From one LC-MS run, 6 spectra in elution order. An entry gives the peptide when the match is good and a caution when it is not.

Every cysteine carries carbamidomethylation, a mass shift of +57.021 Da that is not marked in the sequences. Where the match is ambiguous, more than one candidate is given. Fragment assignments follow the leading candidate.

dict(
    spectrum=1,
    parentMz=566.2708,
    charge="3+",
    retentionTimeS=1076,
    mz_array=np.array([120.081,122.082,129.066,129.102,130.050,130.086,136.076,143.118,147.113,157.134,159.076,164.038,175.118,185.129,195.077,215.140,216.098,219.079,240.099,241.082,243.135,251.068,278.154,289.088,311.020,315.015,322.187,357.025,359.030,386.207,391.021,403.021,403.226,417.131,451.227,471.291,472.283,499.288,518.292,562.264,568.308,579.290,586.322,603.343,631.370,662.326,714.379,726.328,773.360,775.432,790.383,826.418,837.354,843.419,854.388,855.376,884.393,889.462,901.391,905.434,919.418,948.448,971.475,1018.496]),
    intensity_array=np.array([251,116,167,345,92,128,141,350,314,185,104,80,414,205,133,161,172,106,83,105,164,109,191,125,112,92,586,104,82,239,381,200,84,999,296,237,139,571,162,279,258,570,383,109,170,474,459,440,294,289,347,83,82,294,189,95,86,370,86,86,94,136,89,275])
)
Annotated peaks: nothing assigned
Rank 1: not identified

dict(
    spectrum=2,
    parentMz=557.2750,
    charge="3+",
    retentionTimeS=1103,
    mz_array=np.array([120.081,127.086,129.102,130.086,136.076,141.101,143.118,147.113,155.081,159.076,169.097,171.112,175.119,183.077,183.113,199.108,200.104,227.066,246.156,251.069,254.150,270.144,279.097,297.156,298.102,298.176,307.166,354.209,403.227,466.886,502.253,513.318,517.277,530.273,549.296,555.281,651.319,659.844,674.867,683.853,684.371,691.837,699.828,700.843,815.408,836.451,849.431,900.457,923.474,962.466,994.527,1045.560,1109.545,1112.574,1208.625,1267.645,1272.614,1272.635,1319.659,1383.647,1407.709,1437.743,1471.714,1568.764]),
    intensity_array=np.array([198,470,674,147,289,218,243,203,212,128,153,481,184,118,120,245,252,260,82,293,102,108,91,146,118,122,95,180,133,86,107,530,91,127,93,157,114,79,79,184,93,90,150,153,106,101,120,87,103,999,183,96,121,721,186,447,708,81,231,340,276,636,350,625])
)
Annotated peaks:
y1: 147.113
y6^2: 354.209
y7: 836.451
y8: 923.474
y9: 994.527
y10: 1109.545
y10^2: 555.281
y11: 1272.614
y12^2: 700.843
y13: 1471.714
y14: 1568.764
b2: 199.108
b3: 270.144
y1-18: 129.102
y1-17: 130.086
y12-17: 1383.647
y12-18^2: 691.837
y13-64: 1407.709
a2: 171.112
int PAQ: 297.156
imm Y: 136.076
Rank 1: TPAQYDASELK(me)ASM(ox)K (confidence 80%) / TPAQYDASE(me)LKASM(ox)K (confidence 5%)

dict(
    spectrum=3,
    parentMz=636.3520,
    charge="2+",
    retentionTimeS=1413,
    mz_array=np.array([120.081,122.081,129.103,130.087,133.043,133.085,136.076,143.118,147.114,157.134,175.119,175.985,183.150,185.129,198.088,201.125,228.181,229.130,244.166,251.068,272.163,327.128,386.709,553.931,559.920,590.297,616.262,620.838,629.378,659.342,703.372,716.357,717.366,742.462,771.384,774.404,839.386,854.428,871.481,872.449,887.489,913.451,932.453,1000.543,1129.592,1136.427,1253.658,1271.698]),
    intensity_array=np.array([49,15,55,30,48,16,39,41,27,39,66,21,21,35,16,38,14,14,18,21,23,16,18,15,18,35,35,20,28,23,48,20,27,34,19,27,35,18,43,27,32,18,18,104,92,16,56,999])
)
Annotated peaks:
y1: 175.119
y6: 629.378
y7: 742.462
y9: 1000.543
y10: 1129.592
b2: 272.163
b6: 771.384
b8: 913.451
y2-17: 229.130
a2: 244.166
p: 1271.698
Rank 1: K(me)EEELQAALAR (confidence 90%)

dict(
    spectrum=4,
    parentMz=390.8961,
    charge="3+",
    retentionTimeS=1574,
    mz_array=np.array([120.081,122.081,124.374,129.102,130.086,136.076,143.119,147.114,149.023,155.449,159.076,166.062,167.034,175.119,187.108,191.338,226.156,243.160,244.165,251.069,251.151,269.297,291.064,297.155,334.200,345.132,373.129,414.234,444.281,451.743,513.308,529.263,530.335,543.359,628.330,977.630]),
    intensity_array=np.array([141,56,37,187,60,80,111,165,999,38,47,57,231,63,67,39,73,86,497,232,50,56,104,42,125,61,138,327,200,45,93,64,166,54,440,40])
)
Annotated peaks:
y1: 147.114
y2: 244.165
y4: 444.281
b4: 414.234
b5: 513.308
b6: 628.330
y1-18: 129.102
y1-17: 130.086
y2-18: 226.156
Rank 1: VK(me)GDVDVSLPK (confidence 70%) / VKGD(me)VDVSLPK (confidence 15%)

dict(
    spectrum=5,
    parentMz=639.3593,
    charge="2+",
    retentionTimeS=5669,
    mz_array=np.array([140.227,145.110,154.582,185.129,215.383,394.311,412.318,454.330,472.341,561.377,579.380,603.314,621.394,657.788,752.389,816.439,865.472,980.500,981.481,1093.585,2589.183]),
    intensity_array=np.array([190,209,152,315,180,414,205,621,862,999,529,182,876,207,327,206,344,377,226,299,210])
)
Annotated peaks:
y6: 752.389
y7: 865.472
y8: 980.500
y9: 1093.585
b2: 185.129
Rank 1: LALDLEIATYR (confidence 90%)

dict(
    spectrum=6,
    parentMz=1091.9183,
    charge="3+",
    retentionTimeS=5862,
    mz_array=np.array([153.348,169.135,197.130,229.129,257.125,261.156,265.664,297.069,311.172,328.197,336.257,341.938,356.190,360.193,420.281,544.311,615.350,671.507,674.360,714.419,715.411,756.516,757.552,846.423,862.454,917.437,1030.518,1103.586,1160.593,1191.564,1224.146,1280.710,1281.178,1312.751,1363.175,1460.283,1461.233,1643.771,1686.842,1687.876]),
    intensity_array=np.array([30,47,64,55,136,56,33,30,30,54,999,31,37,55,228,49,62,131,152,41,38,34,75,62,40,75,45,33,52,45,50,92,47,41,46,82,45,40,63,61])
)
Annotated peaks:
y2: 261.156
y6: 674.360
y8: 846.423
y9: 917.437
y10: 1030.518
y16: 1686.842
b5: 356.190
a5: 328.197
Rank 1: VGAGAPVYLAAVLEYLTAEILELAGN(deam)AARDNK (confidence 60%)

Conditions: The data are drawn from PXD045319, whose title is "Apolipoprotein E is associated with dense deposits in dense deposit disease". Sample from Homo sapiens. Digestion: trypsin.